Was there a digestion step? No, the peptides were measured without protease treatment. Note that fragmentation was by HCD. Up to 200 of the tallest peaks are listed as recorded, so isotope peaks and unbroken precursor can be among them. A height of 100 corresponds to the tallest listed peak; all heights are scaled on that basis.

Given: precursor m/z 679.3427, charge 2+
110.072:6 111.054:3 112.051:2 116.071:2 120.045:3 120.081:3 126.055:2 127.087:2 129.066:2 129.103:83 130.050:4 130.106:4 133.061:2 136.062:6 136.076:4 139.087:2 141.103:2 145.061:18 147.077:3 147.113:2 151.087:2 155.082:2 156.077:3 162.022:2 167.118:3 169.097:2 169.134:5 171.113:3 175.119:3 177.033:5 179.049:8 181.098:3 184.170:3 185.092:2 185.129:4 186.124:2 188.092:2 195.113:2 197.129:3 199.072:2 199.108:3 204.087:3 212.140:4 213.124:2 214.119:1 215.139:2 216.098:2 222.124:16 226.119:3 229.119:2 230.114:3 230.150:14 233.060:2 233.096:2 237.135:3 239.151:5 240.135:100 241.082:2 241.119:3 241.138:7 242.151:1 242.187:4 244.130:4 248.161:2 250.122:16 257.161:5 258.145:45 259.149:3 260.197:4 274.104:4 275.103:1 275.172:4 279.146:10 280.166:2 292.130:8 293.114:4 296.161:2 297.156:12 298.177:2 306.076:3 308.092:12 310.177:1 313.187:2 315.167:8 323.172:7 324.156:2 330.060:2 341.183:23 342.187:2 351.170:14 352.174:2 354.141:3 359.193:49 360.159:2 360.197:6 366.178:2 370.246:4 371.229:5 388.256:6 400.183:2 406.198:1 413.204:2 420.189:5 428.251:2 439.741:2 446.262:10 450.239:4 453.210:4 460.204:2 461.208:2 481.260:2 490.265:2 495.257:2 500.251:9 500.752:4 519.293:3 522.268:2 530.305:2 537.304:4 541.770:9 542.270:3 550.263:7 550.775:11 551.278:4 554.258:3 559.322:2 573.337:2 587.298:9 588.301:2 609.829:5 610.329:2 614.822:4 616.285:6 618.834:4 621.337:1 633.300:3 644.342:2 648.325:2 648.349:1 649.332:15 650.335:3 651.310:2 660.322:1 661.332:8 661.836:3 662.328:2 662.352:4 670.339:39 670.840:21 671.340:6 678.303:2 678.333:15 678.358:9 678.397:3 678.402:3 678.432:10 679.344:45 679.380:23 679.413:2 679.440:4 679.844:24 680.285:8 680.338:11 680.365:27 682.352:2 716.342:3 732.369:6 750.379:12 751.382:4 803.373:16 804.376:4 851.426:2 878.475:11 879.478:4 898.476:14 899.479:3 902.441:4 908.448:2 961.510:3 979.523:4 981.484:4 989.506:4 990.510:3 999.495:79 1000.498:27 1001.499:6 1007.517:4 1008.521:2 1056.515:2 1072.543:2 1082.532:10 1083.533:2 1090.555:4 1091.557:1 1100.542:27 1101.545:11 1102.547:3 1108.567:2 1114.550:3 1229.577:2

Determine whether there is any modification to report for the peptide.
No, nothing to report.

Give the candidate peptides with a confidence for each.
EKTPVSEHVTKC
Probability: 0.99
Alternatives: none in contention

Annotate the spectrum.
110.072 → imm H
169.134 → internal PV-CO
171.113 → internal TP-CO
181.098 → internal TP-H2O
197.129 → internal PV
199.108 → internal TP
230.150 → a2
233.096 → y2-NH3
237.135 → internal HV
240.135 → b2-H2O
241.119 → b2-NH3
241.138 → b2-H2O M+1
250.122 → y2
258.145 → b2
259.149 → b2 M+1
280.166 → internal TPV-H2O
298.177 → internal TPV
341.183 → b3-H2O
342.187 → b3-H2O M+1
351.170 → y3
352.174 → y3 M+1
354.141 → internal SEH
359.193 → b3
360.197 → b3 M+1
366.178 → internal EHV
413.204 → internal PVSE
450.239 → y4
453.210 → internal VSEH
495.257 → b9-H2O++
500.251 → y9++
500.752 → y9++ M+1
537.304 → b5-H2O
541.770 → y10-H2O++
542.270 → y10-H2O++ M+1
550.263 → internal PVSEH
550.775 → y10++
551.278 → y10++ M+1
587.298 → y5
588.301 → y5 M+1
609.829 → b11-H2O++
610.329 → b11-H2O++ M+1
614.822 → y11++
618.834 → b11++
649.332 → internal PVSEHV
650.335 → internal PVSEHV M+1
670.339 → prec-H2O++
670.840 → prec-H2O++ M+1
671.340 → prec-H2O++ M+2
679.344 → prec++
716.342 → y6
803.373 → y7
804.376 → y7 M+1
902.441 → y8
908.448 → b8
979.523 → a9
981.484 → y9-H2O
989.506 → b9-H2O
990.510 → b9-H2O M+1
999.495 → y9
1000.498 → y9 M+1
1001.499 → y9 M+2
1007.517 → b9
1008.521 → b9 M+1
1082.532 → y10-H2O
1083.533 → y10-H2O M+1
1090.555 → b10-H2O
1091.557 → b10-H2O M+1
1100.542 → y10
1101.545 → y10 M+1
1102.547 → y10 M+2
1108.567 → b10

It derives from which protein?
Albumin (Alb, P07724), residues 489 to 500.

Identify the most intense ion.
m/z 240.135 is assigned as b2-H2O, that is, the first 2 residues (EK), charge 1+ after loss of water.

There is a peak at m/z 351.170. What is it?
That's y3 at m/z 351.170, in other words the last 3 residues (TKC), charge 1+.

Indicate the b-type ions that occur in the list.
b2, b3, b8, b9, b10 and b11.